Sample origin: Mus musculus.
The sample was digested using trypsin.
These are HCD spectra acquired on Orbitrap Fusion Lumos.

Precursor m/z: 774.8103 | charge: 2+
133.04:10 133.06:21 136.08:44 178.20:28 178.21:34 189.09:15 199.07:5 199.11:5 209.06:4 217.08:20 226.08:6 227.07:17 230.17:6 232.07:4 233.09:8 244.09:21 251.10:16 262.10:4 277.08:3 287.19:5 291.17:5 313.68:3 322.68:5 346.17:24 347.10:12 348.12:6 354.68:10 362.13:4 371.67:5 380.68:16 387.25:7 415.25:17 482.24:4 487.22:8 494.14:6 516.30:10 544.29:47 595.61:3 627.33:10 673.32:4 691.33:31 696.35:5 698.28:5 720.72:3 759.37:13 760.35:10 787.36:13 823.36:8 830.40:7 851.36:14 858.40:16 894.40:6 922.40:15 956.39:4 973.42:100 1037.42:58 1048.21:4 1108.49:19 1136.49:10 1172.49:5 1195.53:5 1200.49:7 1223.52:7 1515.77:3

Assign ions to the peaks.
133.04 (imm(C(cam))) | 133.06 (y1) | 136.08 (imm(Y)) | 230.17 (whole tag) | 244.09 (y2-H2O) | 262.10 (y2) | 287.19 (b1) | 347.10 (internal C(+57.02)AD) | 387.25 (a2) | 415.25 (b2) | 494.14 (internal M(+15.99)C(+57.02)AD) | 516.30 (a3) | 544.29 (b3) | 627.33 (b4-CH4SO) | 673.32 (b4-H2O) | 691.33 (b4) | 787.36 (b5-CH4SO) | 823.36 (a5) | 851.36 (b5) | 858.40 (b6-CH4SO) | 894.40 (a6) | 922.40 (b6) | 973.42 (b7-CH4SO) | 1037.42 (b7) | 1136.49 (b8-CH4SO) | 1172.49 (a8) | 1200.49 (b8) | 1223.52 (b9-CH4SO)

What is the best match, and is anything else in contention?
(+229.16)-GQEM(+15.99)C(+57.02)ADYSEN, firm, 99%

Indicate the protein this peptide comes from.
Vitamin D-binding protein (Gc, P21614), residues 403 to 413.

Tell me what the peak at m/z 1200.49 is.
mz=1200.49; ion=b8; description=the first 8 residues (GQEMCADY), charge 1+